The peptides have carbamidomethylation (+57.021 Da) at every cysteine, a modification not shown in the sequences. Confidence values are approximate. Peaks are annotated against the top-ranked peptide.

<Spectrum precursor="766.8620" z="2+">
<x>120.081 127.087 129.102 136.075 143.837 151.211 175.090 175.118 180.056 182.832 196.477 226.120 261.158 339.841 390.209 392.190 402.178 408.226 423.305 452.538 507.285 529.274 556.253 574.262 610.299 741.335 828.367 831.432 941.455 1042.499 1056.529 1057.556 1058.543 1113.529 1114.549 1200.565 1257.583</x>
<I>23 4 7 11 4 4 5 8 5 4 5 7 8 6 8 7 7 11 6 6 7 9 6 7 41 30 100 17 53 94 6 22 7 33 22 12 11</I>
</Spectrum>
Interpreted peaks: 120.081 -> imm. F | 136.075 -> imm. Y | 175.118 -> y1 | 390.209 -> y4 | 402.178 -> b5-H2O | 574.262 -> b7-H2O | 610.299 -> y6 | 741.335 -> y7 | 828.367 -> y8 | 941.455 -> y9 | 1042.499 -> y10 | 1113.529 -> y11 | 1200.565 -> y12 | 1257.583 -> y13
Best candidate: AGFGSATLSMGYSGAR
Est. probability: 0.99
Next best: nothing close
Modifications: none
Molecular formula: C65H101N19O22S
Calculated monoisotopic mass: 1531.7089 Da
Precursor error: +0.3 ppm
Matched intensity: 70%
Source protein: Malate dehydrogenase (LOC113495992, A0A7E5VRR1)

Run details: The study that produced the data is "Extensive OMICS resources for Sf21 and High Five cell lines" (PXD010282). The study's record names Spodoptera frugiperda and Trichoplusia ni. The digestion used trypsin. Fragment m/z values are singly charged equivalents where a charge could be assigned, and as recorded otherwise.